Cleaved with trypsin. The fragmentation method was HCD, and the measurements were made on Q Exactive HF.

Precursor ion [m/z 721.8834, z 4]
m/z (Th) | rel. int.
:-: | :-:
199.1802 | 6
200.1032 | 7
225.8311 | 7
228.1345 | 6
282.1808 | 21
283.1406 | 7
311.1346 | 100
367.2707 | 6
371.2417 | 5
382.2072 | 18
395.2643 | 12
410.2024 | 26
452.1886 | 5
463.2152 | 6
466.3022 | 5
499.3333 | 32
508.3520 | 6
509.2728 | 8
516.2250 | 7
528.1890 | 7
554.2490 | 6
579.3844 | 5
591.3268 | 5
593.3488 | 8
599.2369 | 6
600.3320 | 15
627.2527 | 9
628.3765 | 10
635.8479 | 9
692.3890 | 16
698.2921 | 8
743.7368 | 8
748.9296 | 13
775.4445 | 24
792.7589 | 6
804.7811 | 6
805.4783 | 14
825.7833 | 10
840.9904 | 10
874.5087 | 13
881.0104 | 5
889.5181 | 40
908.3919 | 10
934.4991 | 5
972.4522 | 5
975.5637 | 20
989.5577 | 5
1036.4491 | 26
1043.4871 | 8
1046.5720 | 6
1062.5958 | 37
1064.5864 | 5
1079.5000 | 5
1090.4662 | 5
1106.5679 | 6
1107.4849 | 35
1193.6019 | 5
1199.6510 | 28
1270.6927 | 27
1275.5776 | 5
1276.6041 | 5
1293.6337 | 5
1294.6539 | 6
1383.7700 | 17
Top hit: [-17.0265]-QAQVVMHDQAPALIIAHSTVYEPVRK
Certainty: 0.60
Runners-up: something unlisted (confidence 0.40)
Annotation:
- y4+, 499.3333
- y5+, 628.3765
- y21+++, 792.7589
- y22+++, 825.7833
- b3+, 311.1346
- b4+, 410.2024
- b5+, 509.2728
- b22++, 1193.6019
- a3+, 283.1406
- a4+, 382.2072
- internal-PAL, 282.1808
- internal-PALI, 395.2643
- internal-HDQA, 452.1886
- internal-PALII, 508.3520
- internal-PALIIA, 579.3844